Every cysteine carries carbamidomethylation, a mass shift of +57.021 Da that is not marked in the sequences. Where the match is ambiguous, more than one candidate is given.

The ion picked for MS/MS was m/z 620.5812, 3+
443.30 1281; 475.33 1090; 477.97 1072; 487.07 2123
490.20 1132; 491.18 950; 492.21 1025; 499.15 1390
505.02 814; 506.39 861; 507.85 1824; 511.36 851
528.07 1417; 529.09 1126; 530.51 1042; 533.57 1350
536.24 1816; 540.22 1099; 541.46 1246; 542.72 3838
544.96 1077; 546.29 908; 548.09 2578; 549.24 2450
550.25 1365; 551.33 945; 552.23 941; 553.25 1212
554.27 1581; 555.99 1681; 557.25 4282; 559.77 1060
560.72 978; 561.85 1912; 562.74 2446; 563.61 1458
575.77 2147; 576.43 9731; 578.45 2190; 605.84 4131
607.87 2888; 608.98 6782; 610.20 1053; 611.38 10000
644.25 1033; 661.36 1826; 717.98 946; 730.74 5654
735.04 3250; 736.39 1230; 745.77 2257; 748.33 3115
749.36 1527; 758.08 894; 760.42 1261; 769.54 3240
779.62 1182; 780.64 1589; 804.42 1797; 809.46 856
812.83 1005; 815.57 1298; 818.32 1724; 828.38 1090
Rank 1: HSS(ph)HDMLSHSWEGNR
Assignment confidence: 55%
Not ruled out: HS(ph)SHDMLSHSWEGNR (confidence 25%); HSSHDMLS(ph)HSWEGNR (confidence 15%)
Source protein: Tight junction protein 2 (Tjp2, Q9Z0U1) | Location: 138-152 | Species: Mus musculus | Measured neutral mass: 1858.722 Da
Annotation for the leading candidate:
443.30 → y7^2
475.33 → y4
608.98 → y10^2
661.36 → y5
735.04 → y12^2
748.33 → y6
749.36 → y6 isotope
769.54 → y13-H3PO4^2
818.32 → y13^2

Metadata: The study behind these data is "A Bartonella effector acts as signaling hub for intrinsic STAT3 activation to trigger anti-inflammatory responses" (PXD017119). The analysed material came from Mus musculus. Sample conditions: strain: JAWS II; extract: TiO2 phosphopeptide enrichment. The instrument used was LTQ Orbitrap Elite. Fragments were measured at unit resolution, so match them within 0.5 m/z.